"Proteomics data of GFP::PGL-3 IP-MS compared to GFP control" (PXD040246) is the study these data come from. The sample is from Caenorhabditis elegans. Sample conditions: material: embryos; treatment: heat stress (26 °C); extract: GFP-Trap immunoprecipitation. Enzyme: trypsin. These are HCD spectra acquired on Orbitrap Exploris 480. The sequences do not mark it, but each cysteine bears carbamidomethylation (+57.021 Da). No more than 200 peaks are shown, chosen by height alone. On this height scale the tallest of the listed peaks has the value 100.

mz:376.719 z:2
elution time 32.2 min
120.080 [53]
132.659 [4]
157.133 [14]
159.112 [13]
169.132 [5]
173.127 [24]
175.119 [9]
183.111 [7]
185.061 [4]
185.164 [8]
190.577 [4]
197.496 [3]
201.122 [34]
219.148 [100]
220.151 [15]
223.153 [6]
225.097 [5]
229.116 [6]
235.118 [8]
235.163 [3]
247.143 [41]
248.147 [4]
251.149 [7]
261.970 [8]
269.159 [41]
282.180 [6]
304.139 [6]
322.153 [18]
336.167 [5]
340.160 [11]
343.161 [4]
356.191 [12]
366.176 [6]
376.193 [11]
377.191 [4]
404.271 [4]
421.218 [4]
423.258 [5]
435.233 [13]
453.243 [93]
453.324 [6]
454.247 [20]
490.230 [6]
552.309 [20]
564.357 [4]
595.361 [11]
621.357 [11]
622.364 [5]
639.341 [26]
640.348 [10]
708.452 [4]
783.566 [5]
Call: ISVPSHI
Est. probability: 99%
PTMs: none
Elemental formula: C34H57N9O10
Explained intensity: 43%
Backbone bonds with an ion: 5 of 6
Protein: Probable selenide, water dikinase (seld-1, O62461)
Organism: Caenorhabditis elegans
Order not shown by the fragments: H6-I7
Peaks accounted for: 173.127 (a2) | 183.111 (b2-18) | 201.122 (b2) | 225.097 (int(SH)) | 251.149 (y2-18) | 269.159 (y2) | 282.180 (b3-18) | 356.191 (y3) | 421.218 (int(VPSH)) | 435.233 (y4-18) | 453.243 (y4) | 454.247 (y4 13C) | 552.309 (y5) | 639.341 (y6) | 640.348 (y6 13C)